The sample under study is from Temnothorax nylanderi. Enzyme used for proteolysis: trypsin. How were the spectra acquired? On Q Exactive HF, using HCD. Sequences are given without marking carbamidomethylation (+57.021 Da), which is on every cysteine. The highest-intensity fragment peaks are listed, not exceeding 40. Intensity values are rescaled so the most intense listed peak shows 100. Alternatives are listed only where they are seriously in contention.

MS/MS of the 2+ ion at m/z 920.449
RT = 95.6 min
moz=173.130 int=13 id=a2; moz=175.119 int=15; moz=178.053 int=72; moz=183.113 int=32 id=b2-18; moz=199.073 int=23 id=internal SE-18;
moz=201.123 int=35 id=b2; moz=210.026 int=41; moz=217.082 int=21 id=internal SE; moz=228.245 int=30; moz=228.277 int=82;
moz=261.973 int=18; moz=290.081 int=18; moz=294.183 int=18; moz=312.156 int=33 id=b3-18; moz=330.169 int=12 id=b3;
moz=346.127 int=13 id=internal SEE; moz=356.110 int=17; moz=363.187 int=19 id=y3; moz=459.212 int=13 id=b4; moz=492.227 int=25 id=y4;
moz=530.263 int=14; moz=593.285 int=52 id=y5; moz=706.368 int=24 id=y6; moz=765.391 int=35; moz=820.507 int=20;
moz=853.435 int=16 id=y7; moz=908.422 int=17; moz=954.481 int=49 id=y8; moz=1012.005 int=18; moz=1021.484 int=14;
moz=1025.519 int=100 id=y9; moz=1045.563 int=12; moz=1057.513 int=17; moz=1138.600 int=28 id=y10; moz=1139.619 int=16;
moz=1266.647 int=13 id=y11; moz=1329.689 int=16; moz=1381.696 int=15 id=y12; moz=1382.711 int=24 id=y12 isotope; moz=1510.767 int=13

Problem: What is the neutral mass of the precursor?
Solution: Neutral mass = 2 × (m/z − 1.00728) = 1838.883 Da.

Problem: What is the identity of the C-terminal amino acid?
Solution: Lysine, symbol K.

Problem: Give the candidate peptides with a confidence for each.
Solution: LSEEDQLATFITETDK, confident

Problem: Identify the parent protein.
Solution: 97 kDa heat shock protein (LOC112463383, A0A6J1QY46, Temnothorax curvispinosus), residues 580 to 595; number of other genes with the same peptide: 1.

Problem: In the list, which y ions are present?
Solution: y3, y4, y5, y6, y7, y8, y9, y10, y11 and y12.